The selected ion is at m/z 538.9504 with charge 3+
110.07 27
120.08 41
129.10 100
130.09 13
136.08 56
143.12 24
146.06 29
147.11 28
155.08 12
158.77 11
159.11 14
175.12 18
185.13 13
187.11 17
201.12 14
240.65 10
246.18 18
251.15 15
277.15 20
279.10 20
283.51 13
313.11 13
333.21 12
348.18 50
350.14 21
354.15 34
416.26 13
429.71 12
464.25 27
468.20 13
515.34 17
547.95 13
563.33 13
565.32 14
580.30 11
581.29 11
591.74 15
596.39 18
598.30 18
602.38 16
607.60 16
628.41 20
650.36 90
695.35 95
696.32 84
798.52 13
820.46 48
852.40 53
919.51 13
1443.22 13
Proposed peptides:
1. LHGC(cam)IDVGLSVMSVK (prob. 99%)
Modified residues: carbamidomethylation on C4
Calculated monoisotopic mass: 1613.8269 Da
Explained intensity: 37%
Bonds covered: 11 of 14
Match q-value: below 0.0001
From protein: Oxysterol-binding protein-related protein 3 (OSBPL3, Q9H4L5)
Location: 95-109
Species: Homo sapiens
Observed mass: 1613.829 Da
Stretches of unproven order: L1-H2, G3-C4, D6-V7
Ion assignments:
147.11	y1
246.18	y2
333.21	y3
464.25	y4
563.33	y5
650.36	y6
820.46	y8
251.15	b2
468.20	b4
581.29	b5
852.40	b8
129.10	y1-H2O
130.09	y1-NH3
565.32	y11-H2O^2
110.07	imm H

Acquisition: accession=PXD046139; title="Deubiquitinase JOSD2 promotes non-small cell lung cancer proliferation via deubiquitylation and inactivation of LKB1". Sample: Homo sapiens. The sample: material: cell lysate affinity pull-down. The digesting enzyme was trypsin. MS2 spectra: HCD, acquired on Q Exactive Plus.